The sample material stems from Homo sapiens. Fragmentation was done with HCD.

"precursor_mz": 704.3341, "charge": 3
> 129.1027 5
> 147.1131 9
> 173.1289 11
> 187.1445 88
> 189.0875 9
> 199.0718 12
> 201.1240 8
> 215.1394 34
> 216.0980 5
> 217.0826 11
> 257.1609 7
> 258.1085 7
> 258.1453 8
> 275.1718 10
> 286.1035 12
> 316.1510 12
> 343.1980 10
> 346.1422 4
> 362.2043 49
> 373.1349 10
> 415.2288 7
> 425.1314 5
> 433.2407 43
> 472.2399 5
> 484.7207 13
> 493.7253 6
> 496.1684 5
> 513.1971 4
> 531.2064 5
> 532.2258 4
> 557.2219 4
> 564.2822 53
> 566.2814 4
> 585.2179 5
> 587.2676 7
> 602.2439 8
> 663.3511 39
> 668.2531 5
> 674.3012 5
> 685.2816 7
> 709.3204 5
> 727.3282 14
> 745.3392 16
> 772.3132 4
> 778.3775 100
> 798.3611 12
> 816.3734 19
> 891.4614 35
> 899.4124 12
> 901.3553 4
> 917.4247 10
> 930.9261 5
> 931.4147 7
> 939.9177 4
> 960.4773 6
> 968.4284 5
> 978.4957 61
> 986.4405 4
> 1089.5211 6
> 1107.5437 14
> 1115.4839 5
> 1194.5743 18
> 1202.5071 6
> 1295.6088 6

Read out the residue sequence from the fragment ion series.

The precursor, m/z 704.3341 with charge state 3+, has neutral mass 2109.980 Da.

From a start of water plus a proton (19.018), the y ions read from the C-terminal end:
y1 147.1131: +128.0953 = K
y2 275.1718: +128.0587 = Q
y3 362.2043: +87.0325 = S
y4 433.2407: +71.0364 = A
y5 564.2822: +131.0415 = M
y6 663.3511: +99.0689 = V
y7 778.3775: +115.0264 = D
y8 891.4614: +113.0839 = L/I
y9 978.4957: +87.0343 = S
y10 1107.5437: +129.0480 = E
y11 1194.5743: +87.0306 = S
y12 1295.6088: +101.0345 = T
From the final y ion to the full peptide (MH+): 815.38 = an unassigned stretch

b ladder, starting at 1.007 for a proton, read from the N-terminus:
b2 215.1394: +214.1321 = a gap, perhaps L/I + T
b3 343.1980: +128.0586 = Q
b4 472.2399: +129.0419 = E
b5 587.2676: +115.0277 = D
b6 674.3012: +87.0336 = S
b7 745.3392: +71.0380 = A
b8 816.3734: +71.0342 = A
b9 917.4247: +101.0513 = T

Sequence with mass gaps: [214.1321 Da]QEDSAATSESLDVMASQK. Leu and Ile weigh the same, so both are written L.

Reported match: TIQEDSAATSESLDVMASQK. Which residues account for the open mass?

The gap of 214.1321 is TI, calculated 214.132.
Total: 2109.974 Da calculated, 2109.980 Da from the precursor.

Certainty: 99%
What each peak is:
* 129.1027 = y1-H2O
* 147.1131 = y1
* 173.1289 = internal SL-CO
* 187.1445 = a2
* 189.0875 = internal TS
* 199.0718 = internal SE-H2O
* 201.1240 = internal SL
* 215.1394 = b2
* 216.0980 = internal SQ
* 217.0826 = internal SE
* 257.1609 = y2-H2O
* 258.1085 = internal QE
* 258.1453 = y2-NH3
* 275.1718 = y2
* 316.1510 = internal SLD
* 343.1980 = b3
* 346.1422 = internal DVM
* 362.2043 = y3
* 373.1349 = internal QED
* 415.2288 = y4-H2O
* 433.2407 = y4
* 472.2399 = b4
* 564.2822 = y5
* 587.2676 = b5
* 663.3511 = y6
* 674.3012 = b6
* 727.3282 = b7-H2O
* 745.3392 = b7
* 778.3775 = y7
* 798.3611 = b8-H2O
* 816.3734 = b8
* 891.4614 = y8
* 899.4124 = b9-H2O
* 917.4247 = b9
* 939.9177 = y18-H2O^2+
* 960.4773 = y9-H2O
* 978.4957 = y9
* 986.4405 = b10-H2O
* 1089.5211 = y10-H2O
* 1107.5437 = y10
* 1115.4839 = b11-H2O
* 1194.5743 = y11
* 1295.6088 = y12